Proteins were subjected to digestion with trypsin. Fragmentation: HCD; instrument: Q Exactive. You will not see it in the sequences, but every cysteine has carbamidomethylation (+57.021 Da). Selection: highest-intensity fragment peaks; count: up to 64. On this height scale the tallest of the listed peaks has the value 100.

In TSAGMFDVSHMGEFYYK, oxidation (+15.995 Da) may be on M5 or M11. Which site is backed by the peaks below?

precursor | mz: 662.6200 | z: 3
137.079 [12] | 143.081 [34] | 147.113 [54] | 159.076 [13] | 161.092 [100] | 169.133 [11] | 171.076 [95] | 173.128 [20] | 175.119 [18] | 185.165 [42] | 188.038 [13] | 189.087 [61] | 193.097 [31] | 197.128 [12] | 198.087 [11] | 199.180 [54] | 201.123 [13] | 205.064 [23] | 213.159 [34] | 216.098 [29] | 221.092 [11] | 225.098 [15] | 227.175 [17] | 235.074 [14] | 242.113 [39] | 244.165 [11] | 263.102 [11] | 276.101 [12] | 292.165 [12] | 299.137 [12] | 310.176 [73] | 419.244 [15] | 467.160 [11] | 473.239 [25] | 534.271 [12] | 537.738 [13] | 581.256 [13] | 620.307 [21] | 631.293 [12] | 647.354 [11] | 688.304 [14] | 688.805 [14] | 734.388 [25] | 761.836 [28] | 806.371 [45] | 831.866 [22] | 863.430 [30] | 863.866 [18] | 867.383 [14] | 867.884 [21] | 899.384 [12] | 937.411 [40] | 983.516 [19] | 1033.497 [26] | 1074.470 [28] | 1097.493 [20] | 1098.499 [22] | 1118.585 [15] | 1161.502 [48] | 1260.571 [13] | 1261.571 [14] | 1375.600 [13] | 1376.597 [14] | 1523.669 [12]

The assignment to M5 agrees with y12²⁺ at 761.836, y7 at 937.411 and y9 at 1161.502, while the assignment to M11 does not. The location is M5: TSAGM[+15.9949]FDVSHMGEFYYK.

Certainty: very strong
Annotated peaks:
| m/z | ion |
|---|---|
| 147.113 | y1 |
| 310.176 | y2 |
| 473.239 | y3 |
| 620.307 | y4 |
| 806.371 | y6 |
| 937.411 | y7 |
| 1074.470 | y8 |
| 537.738 | y8²⁺ |
| 1161.502 | y9 |
| 581.256 | y9²⁺ |
| 1260.571 | y10 |
| 1375.600 | y11 |
| 688.304 | y11²⁺ |
| 761.836 | y12²⁺ |
| 863.866 | y14²⁺ |
| 899.384 | y15²⁺ |
| 189.087 | b2 |
| 292.165 | y2-H2O |
| 831.866 | y14-CH4SO²⁺ |
| 867.383 | y15-CH4SO²⁺ |
| 171.076 | b2-H2O |
| 242.113 | b3-H2O |
| 299.137 | b4-H2O |
| 161.092 | a2 |
| 159.076 | internal SA |
| 198.087 | internal SAG-H2O |
| 205.064 | internal GM[+15.9949] |
| 216.098 | internal SAG |
| 225.098 | internal SH |
| 263.102 | internal FD |
| 276.101 | internal AGM[+15.9949] |
| 467.160 | internal GM[+15.9949]FD |
| 688.805 | y11²⁺+i |
| 867.884 | y15-CH4SO²⁺+i |
| 1261.571 | y10+i |
| 1376.597 | y11+i |